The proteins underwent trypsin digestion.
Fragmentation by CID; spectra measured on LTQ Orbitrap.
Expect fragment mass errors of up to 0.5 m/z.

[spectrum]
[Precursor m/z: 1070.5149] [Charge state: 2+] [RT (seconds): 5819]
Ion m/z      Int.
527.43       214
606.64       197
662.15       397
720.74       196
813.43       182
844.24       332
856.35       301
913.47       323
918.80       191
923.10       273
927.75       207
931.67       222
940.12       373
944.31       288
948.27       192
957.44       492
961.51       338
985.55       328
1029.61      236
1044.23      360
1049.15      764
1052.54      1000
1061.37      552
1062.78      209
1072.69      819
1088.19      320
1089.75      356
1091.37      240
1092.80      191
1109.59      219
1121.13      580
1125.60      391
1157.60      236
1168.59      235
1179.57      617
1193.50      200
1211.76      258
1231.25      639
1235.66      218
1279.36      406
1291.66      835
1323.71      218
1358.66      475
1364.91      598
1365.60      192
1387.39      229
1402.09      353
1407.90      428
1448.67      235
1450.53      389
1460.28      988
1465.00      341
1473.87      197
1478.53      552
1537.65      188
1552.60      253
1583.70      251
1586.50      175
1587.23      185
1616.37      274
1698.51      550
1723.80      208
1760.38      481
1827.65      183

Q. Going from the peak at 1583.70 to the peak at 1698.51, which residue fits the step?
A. Spacing 114.81 -> aspartate (D), residue mass 115.03.

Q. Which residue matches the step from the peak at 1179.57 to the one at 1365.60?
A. A residue mass of 186.08, that of tryptophan (W), matches the observed gap of 186.03.

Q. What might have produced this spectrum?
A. LLSGADYESQDWINSVQSK
Est. probability: 0.99

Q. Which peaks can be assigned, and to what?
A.
- y6, 662.15
- y8-NH3, 944.31
- y17-H2O++, 948.27
- y17++, 957.44
- y8, 961.51
- p-H2O++, 1061.37
- b11, 1179.57
- y11, 1291.66
- b12, 1365.60
- b13, 1478.53
- y13, 1583.70
- y14, 1698.51